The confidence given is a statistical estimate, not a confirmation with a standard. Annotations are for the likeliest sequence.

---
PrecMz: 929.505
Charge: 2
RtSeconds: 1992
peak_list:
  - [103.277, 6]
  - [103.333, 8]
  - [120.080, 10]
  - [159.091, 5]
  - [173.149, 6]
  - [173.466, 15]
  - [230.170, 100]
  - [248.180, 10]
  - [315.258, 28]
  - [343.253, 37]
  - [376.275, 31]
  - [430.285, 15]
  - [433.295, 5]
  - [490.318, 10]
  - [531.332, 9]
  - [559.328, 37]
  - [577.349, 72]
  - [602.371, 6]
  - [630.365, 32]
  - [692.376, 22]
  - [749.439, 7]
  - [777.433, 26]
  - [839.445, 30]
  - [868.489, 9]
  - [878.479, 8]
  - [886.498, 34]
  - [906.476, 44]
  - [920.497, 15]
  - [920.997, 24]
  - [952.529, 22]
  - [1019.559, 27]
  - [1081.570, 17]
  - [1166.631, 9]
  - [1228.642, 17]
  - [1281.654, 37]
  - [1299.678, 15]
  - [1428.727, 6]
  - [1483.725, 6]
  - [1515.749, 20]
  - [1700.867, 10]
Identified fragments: [(376.275, "y1"), (490.318, "y2"), (577.349, "y3"), (692.376, "y4"), (839.445, "y5"), (952.529, "y6"), (1081.570, "y7"), (1228.642, "y8"), (1299.678, "y9"), (1428.727, "y10"), (1515.749, "y11"), (343.253, "b1"), (430.285, "b2"), (559.328, "b3"), (630.365, "b4"), (777.433, "b5"), (906.476, "b6"), (1019.559, "b7"), (1166.631, "b8"), (1281.654, "b9"), (315.258, "a1"), (531.332, "a3"), (602.371, "a4"), (749.439, "a5"), (878.479, "a6"), (920.497, "parent-H2O 2+"), (920.997, "parent-NH3 2+"), (120.080, "Imm-F"), (230.170, "tag ion")]
Proposed peptides:
  [+229.1629]-ISEAFELFDSNK[+229.1629]: confident, 99%
Modifications: a TMT 6/10/11-plex tag on the N-terminus and a TMT 6/10/11-plex tag on K12; Share of listed intensity explained: 86%; Backbone bonds with an ion: 11 of 11; Organism: Chaetomium thermophilum; Observed mass: 1856.995 Da; Residues whose order the peaks leave open: none

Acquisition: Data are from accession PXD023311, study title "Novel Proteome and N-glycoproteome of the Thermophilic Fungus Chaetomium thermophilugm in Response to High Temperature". Sample organism: Thermochaetoides thermophila. Experimental condition: strain: CGMCC 3.17990; material: mycelium; medium: CCM medium; time: 3 days growth; temperature: 30, 50 and 55 °C mixed in one TMT set; fraction: 2. Protein digestion was performed with trypsin. Fragmentation was carried out by HCD, with Q Exactive Plus as the instrument.